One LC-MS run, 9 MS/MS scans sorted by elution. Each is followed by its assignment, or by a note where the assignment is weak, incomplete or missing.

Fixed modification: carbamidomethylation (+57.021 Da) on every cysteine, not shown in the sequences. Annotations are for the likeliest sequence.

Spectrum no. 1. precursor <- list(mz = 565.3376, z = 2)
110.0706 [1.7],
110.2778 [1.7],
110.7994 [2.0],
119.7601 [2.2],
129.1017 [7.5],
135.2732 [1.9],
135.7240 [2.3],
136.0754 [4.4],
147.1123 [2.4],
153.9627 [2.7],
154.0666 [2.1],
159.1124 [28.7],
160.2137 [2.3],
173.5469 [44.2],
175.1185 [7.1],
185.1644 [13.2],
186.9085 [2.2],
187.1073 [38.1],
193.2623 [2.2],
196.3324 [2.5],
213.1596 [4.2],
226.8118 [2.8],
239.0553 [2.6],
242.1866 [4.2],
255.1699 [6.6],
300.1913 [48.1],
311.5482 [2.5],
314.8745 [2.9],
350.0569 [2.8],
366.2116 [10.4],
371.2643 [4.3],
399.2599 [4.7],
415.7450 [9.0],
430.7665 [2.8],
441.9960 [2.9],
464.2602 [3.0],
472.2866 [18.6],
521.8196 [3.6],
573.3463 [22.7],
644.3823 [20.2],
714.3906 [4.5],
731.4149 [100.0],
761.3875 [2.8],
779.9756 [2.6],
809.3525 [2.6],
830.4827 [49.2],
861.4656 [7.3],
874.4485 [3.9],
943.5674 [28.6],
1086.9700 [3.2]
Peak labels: 175.1185 is y1, 573.3463 is y5, 644.3823 is y6, 731.4149 is y7, 366.2116 is y7++, 830.4827 is y8, 415.7450 is y8++, 943.5674 is y9, 472.2866 is y9++, 521.8196 is y10++, 187.1073 is b2, 300.1913 is b3, 399.2599 is b4, 714.3906 is y7-NH3, 159.1124 is a2, 371.2643 is a4, 185.1644 is internal VL-CO, 213.1596 is internal VL
Sequence: SVLVSAGNVKR (confidence 99%)

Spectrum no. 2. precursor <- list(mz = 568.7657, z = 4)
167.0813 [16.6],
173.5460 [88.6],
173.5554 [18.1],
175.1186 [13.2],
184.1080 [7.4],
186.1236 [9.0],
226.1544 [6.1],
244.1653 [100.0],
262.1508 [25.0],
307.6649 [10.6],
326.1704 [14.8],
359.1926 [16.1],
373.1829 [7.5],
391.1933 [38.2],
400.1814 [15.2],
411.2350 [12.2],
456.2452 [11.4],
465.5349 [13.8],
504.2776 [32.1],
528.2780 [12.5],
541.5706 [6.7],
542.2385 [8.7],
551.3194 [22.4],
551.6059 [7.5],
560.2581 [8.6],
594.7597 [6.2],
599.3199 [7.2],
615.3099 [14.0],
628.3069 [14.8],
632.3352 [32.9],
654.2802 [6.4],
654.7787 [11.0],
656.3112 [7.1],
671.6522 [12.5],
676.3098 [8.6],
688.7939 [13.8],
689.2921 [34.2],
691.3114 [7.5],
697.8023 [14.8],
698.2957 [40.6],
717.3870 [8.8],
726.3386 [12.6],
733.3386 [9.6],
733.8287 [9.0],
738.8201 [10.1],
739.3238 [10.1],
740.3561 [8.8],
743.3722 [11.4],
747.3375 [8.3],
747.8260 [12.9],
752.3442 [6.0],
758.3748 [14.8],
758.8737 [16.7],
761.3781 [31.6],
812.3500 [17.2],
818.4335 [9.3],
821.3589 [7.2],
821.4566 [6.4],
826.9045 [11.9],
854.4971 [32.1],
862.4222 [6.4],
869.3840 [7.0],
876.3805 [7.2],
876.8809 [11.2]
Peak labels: 175.1186 is y1, 262.1508 is y2, 391.1933 is y3, 504.2776 is y4, 632.3352 is y5, 761.3781 is y6, 758.3748 is y13++, 826.9045 is y14++, 551.6059 is y14+++, 862.4222 is y15++, 671.6522 is y18+++, 373.1829 is y3-H2O, 615.3099 is y5-NH3, 307.6649 is y5-H2O++, 743.3722 is y6-H2O, 654.2802 is b12-H2O++, 654.7787 is b12-NH3++, 697.8023 is b13-H2O++, 698.2957 is b13-NH3++, 747.3375 is b14-H2O++, 747.8260 is b14-NH3++, 812.3500 is b15-NH3++, 876.3805 is b16-NH3++, 758.8737 is y13++ isotope, 876.8809 is b16-NH3++ isotope
Sequence: QMMSAAHGREPESVEQLESR (confidence 99%)

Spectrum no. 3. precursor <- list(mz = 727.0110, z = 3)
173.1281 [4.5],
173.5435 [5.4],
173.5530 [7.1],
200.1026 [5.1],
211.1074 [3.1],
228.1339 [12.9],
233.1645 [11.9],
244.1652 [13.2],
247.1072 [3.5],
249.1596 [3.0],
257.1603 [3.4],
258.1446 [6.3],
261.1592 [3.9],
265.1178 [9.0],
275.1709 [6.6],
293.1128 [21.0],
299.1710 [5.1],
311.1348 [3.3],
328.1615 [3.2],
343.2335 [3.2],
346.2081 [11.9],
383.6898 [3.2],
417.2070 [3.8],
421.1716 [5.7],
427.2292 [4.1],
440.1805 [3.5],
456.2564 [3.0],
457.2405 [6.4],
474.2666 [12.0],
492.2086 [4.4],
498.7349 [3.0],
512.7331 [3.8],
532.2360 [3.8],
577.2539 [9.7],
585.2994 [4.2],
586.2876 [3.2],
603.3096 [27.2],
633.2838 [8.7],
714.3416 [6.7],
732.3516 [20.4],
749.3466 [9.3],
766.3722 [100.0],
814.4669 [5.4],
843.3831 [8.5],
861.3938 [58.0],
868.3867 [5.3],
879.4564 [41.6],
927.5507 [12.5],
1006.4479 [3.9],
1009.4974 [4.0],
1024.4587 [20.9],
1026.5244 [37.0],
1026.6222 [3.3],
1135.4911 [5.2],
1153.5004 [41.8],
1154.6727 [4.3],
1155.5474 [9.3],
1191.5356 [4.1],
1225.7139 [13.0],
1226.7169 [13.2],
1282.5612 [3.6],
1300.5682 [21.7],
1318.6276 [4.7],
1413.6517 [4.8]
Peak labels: 275.1709 is y2, 346.2081 is y3, 474.2666 is y4, 603.3096 is y5, 766.3722 is y6, 383.6898 is y6++, 879.4564 is y7, 1026.5244 is y8, 1318.6276 is y10, 417.2070 is b5, 532.2360 is b6, 633.2838 is b7, 732.3516 is b8, 861.3938 is b9, 1024.4587 is b10, 512.7331 is b10++, 1153.5004 is b11, 577.2539 is b11++, 1300.5682 is b12, 1413.6517 is b13, 257.1603 is y2-H2O, 258.1446 is y2-NH3, 456.2564 is y4-H2O, 457.2405 is y4-NH3, 585.2994 is y5-H2O, 586.2876 is y5-NH3, 749.3466 is y6-NH3, 1009.4974 is y8-NH3, 200.1026 is b5-H2O++, 714.3416 is b8-H2O, 843.3831 is b9-H2O, 1006.4479 is b10-H2O, 1135.4911 is b11-H2O, 1282.5612 is b12-H2O, 233.1645 is internal FI-CO, 261.1592 is internal FI, 265.1178 is internal EY-CO, 293.1128 is internal EY, 328.1615 is internal QAQ, 421.1716 is internal YEQ, 440.1805 is internal YEF, 492.2086 is internal YEQA
Sequence: GGSSKDTVEYEFIYEQAQK (confidence 99%)

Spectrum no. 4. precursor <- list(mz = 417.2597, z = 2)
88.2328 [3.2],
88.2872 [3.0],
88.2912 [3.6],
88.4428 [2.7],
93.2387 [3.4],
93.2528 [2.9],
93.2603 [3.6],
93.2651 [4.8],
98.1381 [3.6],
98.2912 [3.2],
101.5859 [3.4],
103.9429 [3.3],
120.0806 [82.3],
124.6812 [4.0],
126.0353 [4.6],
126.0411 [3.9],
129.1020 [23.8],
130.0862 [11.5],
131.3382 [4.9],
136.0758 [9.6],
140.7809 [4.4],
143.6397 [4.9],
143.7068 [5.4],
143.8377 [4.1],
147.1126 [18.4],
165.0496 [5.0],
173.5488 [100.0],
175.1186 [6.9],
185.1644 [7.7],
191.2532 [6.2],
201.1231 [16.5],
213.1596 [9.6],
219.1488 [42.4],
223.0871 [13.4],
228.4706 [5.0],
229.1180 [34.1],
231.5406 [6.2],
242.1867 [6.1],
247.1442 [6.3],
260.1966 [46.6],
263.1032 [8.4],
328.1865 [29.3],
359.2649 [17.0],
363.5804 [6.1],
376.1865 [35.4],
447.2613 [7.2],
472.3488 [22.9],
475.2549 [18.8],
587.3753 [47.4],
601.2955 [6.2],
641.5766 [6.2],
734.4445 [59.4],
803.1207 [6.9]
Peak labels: 147.1126 is y1, 260.1966 is y2, 359.2649 is y3, 472.3488 is y4, 587.3753 is y5, 734.4445 is y6, 247.1442 is b2, 475.2549 is b4, 129.1020 is y1-H2O, 130.0862 is y1-NH3, 242.1867 is y2-H2O, 219.1488 is a2, 447.2613 is a4, 185.1644 is internal IV-CO, 201.1231 is internal DI-CO, 213.1596 is internal IV, 229.1180 is internal DI, 263.1032 is internal FD, 328.1865 is internal DIV, 376.1865 is internal FDI, 120.0806 is immonium F
Sequence: VFDIVLK (confidence 99%)

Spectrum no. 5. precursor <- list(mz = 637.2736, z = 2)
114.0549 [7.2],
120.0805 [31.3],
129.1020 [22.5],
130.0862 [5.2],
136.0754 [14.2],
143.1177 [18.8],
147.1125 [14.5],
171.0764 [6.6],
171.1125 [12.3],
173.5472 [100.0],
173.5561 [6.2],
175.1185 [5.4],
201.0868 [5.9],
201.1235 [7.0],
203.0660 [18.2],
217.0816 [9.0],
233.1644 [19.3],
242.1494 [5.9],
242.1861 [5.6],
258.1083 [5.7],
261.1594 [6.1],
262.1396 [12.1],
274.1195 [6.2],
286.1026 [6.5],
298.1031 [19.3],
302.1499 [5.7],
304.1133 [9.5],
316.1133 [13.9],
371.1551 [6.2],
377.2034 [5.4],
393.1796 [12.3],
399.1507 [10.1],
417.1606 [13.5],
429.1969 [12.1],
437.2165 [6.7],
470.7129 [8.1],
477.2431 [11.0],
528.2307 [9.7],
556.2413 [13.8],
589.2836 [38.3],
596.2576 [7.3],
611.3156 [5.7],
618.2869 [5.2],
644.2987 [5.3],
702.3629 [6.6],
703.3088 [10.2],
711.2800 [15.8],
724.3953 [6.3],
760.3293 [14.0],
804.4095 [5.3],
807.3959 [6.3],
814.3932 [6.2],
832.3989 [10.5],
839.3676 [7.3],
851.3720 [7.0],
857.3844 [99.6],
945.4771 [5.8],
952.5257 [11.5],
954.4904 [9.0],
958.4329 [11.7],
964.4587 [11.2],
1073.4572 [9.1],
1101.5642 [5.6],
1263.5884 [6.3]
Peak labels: 147.1125 is y1, 262.1396 is y2, 393.1796 is y3, 556.2413 is y4, 703.3088 is y5, 760.3293 is y6, 857.3844 is y7, 429.1969 is y7++, 958.4329 is y8, 1073.4572 is y9, 114.0549 is b1, 201.0868 is b2, 316.1133 is b3, 417.1606 is b4, 129.1020 is y1-H2O, 130.0862 is y1-NH3, 839.3676 is y7-H2O, 470.7129 is y8-H2O++, 528.2307 is y9-H2O++, 298.1031 is b3-H2O, 399.1507 is b4-H2O, 203.0660 is internal SD, 217.0816 is internal DT, 286.1026 is internal SDT-H2O, 302.1499 is internal PGF, 304.1133 is internal SDT, 371.1551 is internal DTPG, 711.2800 is internal PGFYMD, 120.0805 is immonium F, 136.0754 is immonium Y
Sequence: (ac)-ASDTPGFYMDK (confidence 99%)
Probably mixed in: LFTFHADICTLPDTEK, charge 3, m/z 636.64; its peaks: 261.1594 is b2, 377.2034 is y3, 589.2836 is y5, 702.3629 is y6, 832.3989 is b7, 945.4771 is b8

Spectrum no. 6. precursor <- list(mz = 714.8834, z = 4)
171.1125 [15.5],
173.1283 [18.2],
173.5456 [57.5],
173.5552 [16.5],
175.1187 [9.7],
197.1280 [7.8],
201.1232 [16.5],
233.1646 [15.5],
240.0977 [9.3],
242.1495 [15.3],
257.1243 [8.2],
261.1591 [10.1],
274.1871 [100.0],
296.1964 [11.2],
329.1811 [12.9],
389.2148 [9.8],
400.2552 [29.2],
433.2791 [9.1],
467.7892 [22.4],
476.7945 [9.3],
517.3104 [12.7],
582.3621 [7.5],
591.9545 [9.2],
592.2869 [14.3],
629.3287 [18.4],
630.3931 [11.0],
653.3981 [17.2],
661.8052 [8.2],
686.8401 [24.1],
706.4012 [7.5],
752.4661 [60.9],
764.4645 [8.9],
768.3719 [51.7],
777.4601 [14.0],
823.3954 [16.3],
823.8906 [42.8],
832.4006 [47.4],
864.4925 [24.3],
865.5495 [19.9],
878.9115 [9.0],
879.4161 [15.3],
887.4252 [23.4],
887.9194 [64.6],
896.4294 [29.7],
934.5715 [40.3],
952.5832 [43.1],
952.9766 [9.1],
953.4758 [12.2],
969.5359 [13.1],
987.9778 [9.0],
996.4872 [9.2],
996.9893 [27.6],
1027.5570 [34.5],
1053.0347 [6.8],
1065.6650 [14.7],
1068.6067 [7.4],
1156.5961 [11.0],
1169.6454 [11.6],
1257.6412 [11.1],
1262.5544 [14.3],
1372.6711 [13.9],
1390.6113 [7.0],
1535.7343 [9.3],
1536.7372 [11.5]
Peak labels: 175.1187 is y1, 274.1871 is y2, 389.2148 is y3, 517.3104 is y4, 630.3931 is y5, 777.4601 is y6, 864.4925 is y7, 1027.5570 is y8, 1156.5961 is y9, 1257.6412 is y10, 629.3287 is y10++, 1372.6711 is y11, 686.8401 is y11++, 1535.7343 is y12, 768.3719 is y12++, 832.4006 is y13++, 896.4294 is y14++, 952.9766 is y15++, 996.4872 is y16++, 1053.0347 is y17++, 171.1125 is b2, 242.1495 is b3, 329.1811 is b4, 653.3981 is b7, 752.4661 is b8, 865.5495 is b9, 433.2791 is b9++, 952.5832 is b10, 476.7945 is b10++, 1065.6650 is b11, 823.3954 is y13-H2O++, 823.8906 is y13-NH3++, 887.4252 is y14-H2O++, 887.9194 is y14-NH3++, 987.9778 is y16-NH3++, 934.5715 is b10-H2O, 467.7892 is b10-H2O++, 173.1283 is internal LS-CO, 197.1280 is internal PV, 201.1232 is internal LS, 233.1646 is internal FL-CO, 257.1243 is internal QQ, 261.1591 is internal FL, 296.1964 is internal PVV, 400.2552 is internal LASK, 953.4758 is y15++ isotope, 1536.7372 is y12 isotope
Sequence: GLASKPVVLSLQQYDTEYSFLKDVR (confidence 99%)

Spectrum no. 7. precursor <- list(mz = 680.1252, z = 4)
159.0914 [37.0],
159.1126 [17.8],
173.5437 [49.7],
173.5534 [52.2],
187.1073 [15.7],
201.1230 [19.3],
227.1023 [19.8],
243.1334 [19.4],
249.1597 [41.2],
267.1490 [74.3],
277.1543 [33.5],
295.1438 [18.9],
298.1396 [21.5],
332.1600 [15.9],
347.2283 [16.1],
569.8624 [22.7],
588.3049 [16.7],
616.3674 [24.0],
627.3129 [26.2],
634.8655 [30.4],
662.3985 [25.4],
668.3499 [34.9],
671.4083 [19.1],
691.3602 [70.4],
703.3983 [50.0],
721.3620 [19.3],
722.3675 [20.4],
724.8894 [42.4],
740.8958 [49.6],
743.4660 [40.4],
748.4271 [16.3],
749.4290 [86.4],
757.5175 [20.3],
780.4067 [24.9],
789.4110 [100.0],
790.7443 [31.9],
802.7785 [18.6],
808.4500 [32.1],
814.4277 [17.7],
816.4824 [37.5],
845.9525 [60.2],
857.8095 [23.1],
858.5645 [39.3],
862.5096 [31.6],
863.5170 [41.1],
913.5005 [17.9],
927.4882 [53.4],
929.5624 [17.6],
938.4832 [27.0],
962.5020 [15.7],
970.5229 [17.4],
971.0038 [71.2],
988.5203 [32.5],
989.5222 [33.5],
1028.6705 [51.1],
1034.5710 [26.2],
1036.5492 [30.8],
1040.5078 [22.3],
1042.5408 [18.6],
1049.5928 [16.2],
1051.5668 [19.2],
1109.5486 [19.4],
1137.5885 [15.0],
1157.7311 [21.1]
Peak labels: 743.4660 is y7, 634.8655 is y11++, 748.4271 is y13++, 970.5229 is y17++, 1034.5710 is y18++, 808.4500 is y21+++, 295.1438 is b2, 1109.5486 is b9, 1036.5492 is b17++, 691.3602 is b17+++, 201.1230 is y2-NH3, 267.1490 is a2
Sequence: FFELIKDTDINIFSYKPTLLTAK (confidence 90%)

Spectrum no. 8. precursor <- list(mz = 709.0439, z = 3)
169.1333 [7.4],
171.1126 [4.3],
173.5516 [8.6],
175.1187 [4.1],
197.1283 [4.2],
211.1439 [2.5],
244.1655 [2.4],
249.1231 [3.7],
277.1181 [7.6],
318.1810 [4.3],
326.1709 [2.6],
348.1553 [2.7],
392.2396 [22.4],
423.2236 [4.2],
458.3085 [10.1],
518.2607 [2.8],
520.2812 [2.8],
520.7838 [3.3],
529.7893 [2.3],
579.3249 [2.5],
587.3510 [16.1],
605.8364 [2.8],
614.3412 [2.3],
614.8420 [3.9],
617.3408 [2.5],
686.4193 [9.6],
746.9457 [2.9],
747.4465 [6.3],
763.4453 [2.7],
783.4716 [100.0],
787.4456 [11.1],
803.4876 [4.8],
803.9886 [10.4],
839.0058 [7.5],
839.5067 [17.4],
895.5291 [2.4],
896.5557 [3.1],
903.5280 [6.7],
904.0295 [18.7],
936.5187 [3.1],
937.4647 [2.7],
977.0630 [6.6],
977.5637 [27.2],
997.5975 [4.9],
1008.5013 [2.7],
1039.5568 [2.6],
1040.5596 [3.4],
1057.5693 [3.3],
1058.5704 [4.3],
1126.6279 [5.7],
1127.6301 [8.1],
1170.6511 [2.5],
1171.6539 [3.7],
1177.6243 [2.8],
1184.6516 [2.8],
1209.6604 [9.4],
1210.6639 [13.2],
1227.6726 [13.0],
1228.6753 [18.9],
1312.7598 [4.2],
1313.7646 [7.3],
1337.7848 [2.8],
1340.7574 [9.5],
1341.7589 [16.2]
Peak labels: 244.1655 is y2, 936.5187 is y8
Sequence: SNFELLEKEVGLDLFFPK (confidence 60%); LQNAASATALVSRTGRHSER (confidence 10%)
More than one sequence is compatible with the scan.
Probably mixed in: GIFEALRPLETLPVEGLIR, charge 3, m/z 708.41; its peaks: 171.1126 is b2, 175.1187 is y1, 318.1810 is b3, 458.3085 is y4, 518.2607 is b5, 587.3510 is y5, 686.4193 is y6, 783.4716 is y7, 787.4456 is b7, 896.5557 is y8, 997.5975 is y9, 1126.6279 is b10, 1227.6726 is b11, 1340.7574 is b12

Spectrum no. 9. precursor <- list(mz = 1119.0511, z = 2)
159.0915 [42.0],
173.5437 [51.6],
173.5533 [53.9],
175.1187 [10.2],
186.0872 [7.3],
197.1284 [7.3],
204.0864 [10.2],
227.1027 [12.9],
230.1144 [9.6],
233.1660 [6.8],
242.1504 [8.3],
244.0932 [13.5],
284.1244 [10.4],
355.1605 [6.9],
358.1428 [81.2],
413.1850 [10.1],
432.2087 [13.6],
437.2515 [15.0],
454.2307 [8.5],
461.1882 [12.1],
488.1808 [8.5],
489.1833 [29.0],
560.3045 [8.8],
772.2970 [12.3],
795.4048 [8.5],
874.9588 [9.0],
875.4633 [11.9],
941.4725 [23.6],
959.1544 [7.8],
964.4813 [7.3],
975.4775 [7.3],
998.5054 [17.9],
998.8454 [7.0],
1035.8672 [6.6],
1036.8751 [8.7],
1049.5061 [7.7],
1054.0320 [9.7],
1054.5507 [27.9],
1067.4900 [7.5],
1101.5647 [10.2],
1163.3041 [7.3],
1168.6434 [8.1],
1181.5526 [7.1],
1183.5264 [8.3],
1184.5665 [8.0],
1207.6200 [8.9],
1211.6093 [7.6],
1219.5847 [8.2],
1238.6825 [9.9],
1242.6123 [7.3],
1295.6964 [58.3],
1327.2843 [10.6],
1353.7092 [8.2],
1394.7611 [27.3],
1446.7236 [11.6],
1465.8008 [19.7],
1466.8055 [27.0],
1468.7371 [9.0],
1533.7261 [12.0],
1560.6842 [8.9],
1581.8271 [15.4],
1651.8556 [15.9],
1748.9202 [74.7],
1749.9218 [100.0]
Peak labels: 175.1187 is y1, 437.2515 is y3, 941.4725 is y7, 1054.5507 is y8, 1238.6825 is y10, 1295.6964 is y11, 1394.7611 is y12, 1465.8008 is y13, 1651.8556 is y15, 1748.9202 is y16, 874.9588 is y16++, 358.1428 is b3, 489.1833 is b4, 772.2970 is b7, 461.1882 is a4, 242.1504 is internal GAL, 284.1244 is internal PAD, 355.1605 is internal PADA, 454.2307 is internal PADAV, 875.4633 is y16++ isotope, 1466.8055 is y13 isotope, 1749.9218 is y16 isotope
Sequence: MPEMPADAVGALLFLEDYVR (confidence 99%)

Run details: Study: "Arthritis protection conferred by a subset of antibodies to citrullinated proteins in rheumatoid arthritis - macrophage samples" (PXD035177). The sample material stems from Mus musculus. Sample details: material: macrophage protein extract; treatment: LPS stimulation overnight; dose: 500 ng/ml LPS; extract: immunoprecipitation with biotinylated monoclonal antibody. The peptides come from proteins digested with trypsin. Setup: Orbitrap Fusion Lumos, HCD.